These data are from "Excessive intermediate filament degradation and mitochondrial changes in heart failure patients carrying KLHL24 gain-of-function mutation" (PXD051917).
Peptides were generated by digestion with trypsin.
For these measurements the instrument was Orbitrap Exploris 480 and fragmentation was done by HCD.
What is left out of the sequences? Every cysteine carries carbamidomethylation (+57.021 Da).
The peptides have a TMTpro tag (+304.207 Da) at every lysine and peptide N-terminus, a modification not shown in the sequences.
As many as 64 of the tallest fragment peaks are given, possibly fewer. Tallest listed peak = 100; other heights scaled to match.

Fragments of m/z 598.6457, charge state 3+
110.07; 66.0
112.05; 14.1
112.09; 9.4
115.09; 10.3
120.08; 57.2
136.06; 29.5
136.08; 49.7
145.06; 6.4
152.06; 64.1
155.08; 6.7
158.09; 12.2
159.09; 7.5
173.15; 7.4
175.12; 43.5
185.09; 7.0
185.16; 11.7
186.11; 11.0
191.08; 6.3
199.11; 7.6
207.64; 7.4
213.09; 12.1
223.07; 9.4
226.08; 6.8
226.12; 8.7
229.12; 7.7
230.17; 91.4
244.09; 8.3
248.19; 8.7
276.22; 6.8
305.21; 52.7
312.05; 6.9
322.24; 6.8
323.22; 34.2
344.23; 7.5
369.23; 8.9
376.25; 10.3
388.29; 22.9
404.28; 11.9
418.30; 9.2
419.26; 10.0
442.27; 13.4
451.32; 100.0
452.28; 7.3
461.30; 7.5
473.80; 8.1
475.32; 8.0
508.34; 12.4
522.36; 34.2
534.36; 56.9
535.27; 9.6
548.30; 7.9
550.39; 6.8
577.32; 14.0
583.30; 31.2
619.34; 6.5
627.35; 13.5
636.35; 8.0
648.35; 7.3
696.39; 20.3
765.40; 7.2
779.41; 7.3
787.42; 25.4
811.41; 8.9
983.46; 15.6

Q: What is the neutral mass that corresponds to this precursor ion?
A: 1792.915 Da; that is (m/z − 1.00728) times 3.

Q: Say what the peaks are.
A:
451.32,y1 +K
522.36,y2 +A
583.30,b2 +YD
696.39,b3 +L
811.41,b4 +D
983.46,b6 +GD
244.09,GDA internal
136.08,imm Y
305.21,tag ion

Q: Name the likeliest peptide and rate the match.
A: YDLDGDASMAK (very high)

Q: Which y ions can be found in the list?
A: y1 and y2.

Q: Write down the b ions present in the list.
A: b2, b3, b4 and b6.